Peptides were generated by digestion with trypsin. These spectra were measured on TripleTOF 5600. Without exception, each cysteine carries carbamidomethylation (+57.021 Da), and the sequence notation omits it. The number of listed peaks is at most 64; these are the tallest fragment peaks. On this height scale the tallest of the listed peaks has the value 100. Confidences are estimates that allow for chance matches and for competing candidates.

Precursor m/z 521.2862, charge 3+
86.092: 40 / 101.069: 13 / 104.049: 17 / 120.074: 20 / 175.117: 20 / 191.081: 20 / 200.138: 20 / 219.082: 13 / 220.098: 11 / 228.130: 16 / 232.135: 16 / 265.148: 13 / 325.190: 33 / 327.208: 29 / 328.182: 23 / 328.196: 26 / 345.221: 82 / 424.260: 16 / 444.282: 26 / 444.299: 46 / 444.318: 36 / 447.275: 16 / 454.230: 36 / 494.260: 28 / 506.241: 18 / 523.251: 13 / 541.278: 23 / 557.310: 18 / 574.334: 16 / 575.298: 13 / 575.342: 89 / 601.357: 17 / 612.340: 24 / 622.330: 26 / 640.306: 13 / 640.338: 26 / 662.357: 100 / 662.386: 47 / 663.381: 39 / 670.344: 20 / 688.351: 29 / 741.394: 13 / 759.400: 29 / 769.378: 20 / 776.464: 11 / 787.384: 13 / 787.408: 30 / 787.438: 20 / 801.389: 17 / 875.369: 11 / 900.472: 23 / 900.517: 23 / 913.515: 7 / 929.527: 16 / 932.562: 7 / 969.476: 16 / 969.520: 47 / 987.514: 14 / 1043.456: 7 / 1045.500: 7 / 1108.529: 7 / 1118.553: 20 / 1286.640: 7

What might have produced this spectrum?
{"VPINESFISMVIGR": "98%"}

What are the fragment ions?
175.12 → y1
328.20 → y3-NH3
345.22 → y3
424.26 → b4
444.30 → y4
454.23 → int. PINE
575.34 → y5
622.33 → b6-H2O
640.34 → b6
662.36 → y6
759.40 → a7
769.38 → b7-H2O
787.41 → b7
900.47 → b8
969.52 → b9-H2O
987.51 → b9
1118.55 → b10

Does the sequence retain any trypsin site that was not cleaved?
None present.